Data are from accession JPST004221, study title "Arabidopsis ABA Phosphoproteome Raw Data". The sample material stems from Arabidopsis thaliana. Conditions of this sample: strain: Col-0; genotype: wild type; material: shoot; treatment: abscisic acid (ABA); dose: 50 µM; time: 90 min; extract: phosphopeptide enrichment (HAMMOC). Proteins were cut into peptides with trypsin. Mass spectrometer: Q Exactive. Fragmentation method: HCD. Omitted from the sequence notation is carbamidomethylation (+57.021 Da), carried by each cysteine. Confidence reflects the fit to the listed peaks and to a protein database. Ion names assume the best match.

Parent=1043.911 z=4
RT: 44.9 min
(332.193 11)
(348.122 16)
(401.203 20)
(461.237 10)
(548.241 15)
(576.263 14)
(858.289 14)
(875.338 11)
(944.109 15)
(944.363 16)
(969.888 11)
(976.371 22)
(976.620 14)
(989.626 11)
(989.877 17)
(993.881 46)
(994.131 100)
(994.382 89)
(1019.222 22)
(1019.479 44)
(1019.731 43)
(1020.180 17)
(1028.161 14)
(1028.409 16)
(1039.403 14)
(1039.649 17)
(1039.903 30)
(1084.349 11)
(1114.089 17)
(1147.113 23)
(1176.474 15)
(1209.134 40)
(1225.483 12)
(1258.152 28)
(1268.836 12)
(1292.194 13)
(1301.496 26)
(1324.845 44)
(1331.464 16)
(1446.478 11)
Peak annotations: 994.382 = y_26³⁺, 993.881 = y_17-H2O²⁺, 1324.845 = y_35³⁺, 1209.134 = y_32³⁺, 1039.903 = precursor-NH3⁴⁺ 13C, 1258.152 = y_33³⁺, 1147.113 = y_30³⁺, 401.203 = b_4, 1039.649 = precursor-NH3⁴⁺, 1114.089 = y_29³⁺, 1331.464 = y_11, 348.122 = internal AEM(ox), 548.241 = b_5, 576.263 = y_5, 858.289 = y_7, 1039.403 = precursor-H2O⁴⁺, 1084.349 = y_9-NH3, 875.338 = y_8-H3PO4, 332.193 = y_3, 461.237 = y_4
Leading candidate: SIAEM(ox)GEVDEDSESSAKEEEKTEEADTEQDS(ph)DDENAK, good, 90%
PTMs: oxidation on M5 and phosphorylation on S31
Matched intensity: 52%
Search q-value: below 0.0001
Order not shown by the fragments: S1-I2, A3-E4, G6-E7, D9-D11, S12-D26, T27-D30, S31-D32, N35-K37